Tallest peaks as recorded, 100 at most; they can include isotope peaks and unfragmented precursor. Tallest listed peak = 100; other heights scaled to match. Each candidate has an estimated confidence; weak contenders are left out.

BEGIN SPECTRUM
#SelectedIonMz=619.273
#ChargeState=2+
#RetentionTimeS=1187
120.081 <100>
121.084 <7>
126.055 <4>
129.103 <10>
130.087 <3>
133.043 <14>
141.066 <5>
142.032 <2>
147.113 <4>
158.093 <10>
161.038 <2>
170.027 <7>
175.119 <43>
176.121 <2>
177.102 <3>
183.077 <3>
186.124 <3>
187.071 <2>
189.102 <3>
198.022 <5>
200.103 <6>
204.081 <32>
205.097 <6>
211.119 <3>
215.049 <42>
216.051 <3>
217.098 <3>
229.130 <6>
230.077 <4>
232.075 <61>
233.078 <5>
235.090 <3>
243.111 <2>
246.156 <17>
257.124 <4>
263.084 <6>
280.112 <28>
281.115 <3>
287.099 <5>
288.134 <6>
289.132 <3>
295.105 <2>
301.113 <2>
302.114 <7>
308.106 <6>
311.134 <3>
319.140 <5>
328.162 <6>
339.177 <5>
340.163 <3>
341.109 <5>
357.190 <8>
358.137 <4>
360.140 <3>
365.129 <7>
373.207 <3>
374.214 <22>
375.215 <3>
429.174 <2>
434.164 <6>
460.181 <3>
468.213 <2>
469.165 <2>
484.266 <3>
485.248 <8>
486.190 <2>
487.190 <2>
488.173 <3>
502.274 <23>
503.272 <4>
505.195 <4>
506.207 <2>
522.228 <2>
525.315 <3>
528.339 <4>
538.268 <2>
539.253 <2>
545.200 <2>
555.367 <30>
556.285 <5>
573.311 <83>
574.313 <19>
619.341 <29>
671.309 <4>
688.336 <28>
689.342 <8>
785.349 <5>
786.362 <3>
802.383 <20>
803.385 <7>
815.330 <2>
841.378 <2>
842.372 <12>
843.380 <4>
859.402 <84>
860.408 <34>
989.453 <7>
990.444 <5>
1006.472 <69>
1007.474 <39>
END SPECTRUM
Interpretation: AC(cam)FGNDAQQAR
Estimated confidence: very high
Competing matches: none close
Molecular formula: C49H76N18O18S
Calculated mass: 1236.5306 Da
Explained intensity: 77%
Protein match: 2-oxoglutarate and Fe(II)-dependent oxygenase superfamily protein (PMI1096, B4ETM8)
Position in protein: 32-42
Residues the ladder does not order: A1-C2
Ions assigned:
* 175.12 = y1+
* 246.16 = y2+
* 374.21 = y3+
* 502.27 = y4+
* 573.31 = y5+
* 688.34 = y6+
* 802.38 = y7+
* 859.40 = y8+
* 1006.47 = y9+
* 232.08 = b2+
* 158.09 = y1-NH3+
* 229.13 = y2-NH3+
* 357.19 = y3-NH3+
* 484.27 = y4-H2O+
* 485.25 = y4-NH3+
* 556.29 = y5-NH3+
* 671.31 = y6-NH3+
* 785.35 = y7-NH3+
* 842.37 = y8-NH3+
* 989.45 = y9-NH3+
* 204.08 = a2+
* 177.10 = int(FG-CO)
* 187.07 = int(DA)
* 200.10 = int(AQ)
* 205.10 = int(FG)
* 230.08 = int(ND)
* 257.12 = int(QQ)
* 280.11 = int(C(cam)F-CO)
* 287.10 = int(GND)
* 301.11 = int(NDA)
* 308.11 = int(C(cam)F)
* 319.14 = int(FGN)
* 328.16 = int(AQQ)
* 358.14 = int(GNDA)
* 365.13 = int(C(cam)FG)
* 429.17 = int(NDAQ)
* 434.16 = int(FGND)
* 120.08 = Imm-F
* 133.04 = Imm-C(cam)
* 121.08 = Imm-F iso1
* 176.12 = y1+ iso1
* 233.08 = b2+ iso1
* 281.12 = int(C(cam)F-CO) iso1
* 375.22 = y3+ iso1
* 503.27 = y4+ iso1
* 574.31 = y5+ iso1
* 689.34 = y6+ iso1
* 803.39 = y7+ iso1
* 843.38 = y8-NH3+ iso1
* 860.41 = y8+ iso1
* 1007.47 = y9+ iso1

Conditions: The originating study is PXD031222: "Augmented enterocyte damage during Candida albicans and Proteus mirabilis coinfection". Organisms in this study: Candida albicans and Proteus mirabilis HI4320. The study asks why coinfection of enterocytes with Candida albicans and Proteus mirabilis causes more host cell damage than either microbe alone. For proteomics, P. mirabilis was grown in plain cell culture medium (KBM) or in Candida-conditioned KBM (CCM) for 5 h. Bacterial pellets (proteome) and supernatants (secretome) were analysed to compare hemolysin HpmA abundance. Protein digestion was performed with trypsin. These spectra were measured on Q Exactive HF.